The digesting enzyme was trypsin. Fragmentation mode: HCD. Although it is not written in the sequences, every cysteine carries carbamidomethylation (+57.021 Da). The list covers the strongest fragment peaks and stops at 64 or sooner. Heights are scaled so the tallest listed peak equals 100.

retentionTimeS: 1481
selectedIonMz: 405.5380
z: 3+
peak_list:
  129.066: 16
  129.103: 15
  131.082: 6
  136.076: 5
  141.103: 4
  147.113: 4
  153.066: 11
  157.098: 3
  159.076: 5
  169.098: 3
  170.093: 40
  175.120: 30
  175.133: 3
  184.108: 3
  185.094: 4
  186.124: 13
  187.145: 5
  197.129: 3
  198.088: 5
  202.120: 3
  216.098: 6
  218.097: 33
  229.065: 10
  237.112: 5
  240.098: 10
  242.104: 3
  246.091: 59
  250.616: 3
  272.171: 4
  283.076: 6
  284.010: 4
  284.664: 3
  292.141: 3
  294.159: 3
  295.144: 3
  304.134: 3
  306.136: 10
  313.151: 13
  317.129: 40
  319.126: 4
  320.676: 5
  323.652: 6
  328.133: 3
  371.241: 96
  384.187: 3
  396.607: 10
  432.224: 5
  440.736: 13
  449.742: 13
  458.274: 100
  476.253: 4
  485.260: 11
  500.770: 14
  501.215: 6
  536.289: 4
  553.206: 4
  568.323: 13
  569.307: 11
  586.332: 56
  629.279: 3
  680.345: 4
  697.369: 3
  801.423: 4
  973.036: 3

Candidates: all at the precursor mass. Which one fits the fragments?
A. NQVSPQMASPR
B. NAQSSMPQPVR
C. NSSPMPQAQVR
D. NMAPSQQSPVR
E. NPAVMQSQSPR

The peptide is NMAPSQQSPVR (D).

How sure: 0.99
Fragment matches:
int AP-CO: 141.103
int PS-CO: 157.098
int AP: 169.098
y1: 175.120
int PS: 185.094
y3(2+): 186.124
int PV: 197.129
int SQ-H2O: 198.088
int SQ: 216.098
a2: 218.097
b2-NH3: 229.065
b2: 246.091
y5-H2O(2+): 284.664
int PSQ-H2O: 295.144
int PSQ: 313.151
b3: 317.129
y3: 371.241
int APSQ: 384.187
y8-H2O(2+): 440.736
y8(2+): 449.742
y4: 458.274
y9-H2O(2+): 476.253
y9(2+): 485.260
b5: 501.215
y5-H2O: 568.323
y5-NH3: 569.307
y5: 586.332
b6: 629.279
y6-NH3: 697.369
y7: 801.423